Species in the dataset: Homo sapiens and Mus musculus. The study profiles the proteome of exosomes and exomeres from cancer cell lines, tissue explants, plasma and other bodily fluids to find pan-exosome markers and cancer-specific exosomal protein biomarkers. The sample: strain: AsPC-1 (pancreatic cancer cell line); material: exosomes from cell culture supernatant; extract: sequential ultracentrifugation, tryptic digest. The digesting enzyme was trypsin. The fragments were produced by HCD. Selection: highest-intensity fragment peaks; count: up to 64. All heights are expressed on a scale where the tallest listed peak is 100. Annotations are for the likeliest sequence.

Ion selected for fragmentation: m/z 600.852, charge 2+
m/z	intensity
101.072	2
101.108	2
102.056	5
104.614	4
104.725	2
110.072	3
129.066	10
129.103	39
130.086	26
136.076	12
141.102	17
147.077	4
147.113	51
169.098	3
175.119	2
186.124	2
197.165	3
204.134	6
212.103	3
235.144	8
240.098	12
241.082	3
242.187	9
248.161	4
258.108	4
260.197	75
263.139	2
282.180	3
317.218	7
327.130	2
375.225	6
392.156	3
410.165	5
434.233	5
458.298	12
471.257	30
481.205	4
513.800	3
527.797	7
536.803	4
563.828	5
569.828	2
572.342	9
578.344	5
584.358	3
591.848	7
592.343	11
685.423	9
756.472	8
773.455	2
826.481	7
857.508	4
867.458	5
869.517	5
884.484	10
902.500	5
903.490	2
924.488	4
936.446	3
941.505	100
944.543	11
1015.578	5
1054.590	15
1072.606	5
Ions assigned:
147.113,y1
260.197,y2
375.225,y3
773.455,y6
902.500,y7
1015.578,y8
186.124,b1
584.358,b4
826.481,b6
941.505,b7
471.257,b7^2
1054.590,b8
527.797,b8^2
129.103,y1-H2O
130.086,y1-NH3
242.187,y2-H2O
884.484,y7-H2O
282.180,b2-NH3
924.488,b7-NH3
591.848,p-H2O^2
592.343,p-NH3^2
101.108,imm(K)
102.056,imm(E)
Matches:
- (cam)-KLERLEDLK | tentative
- K(cam)LERLEDLK | speculative
The peaks do not settle the modification site.
Precursor neutral mass: 1199.689 Da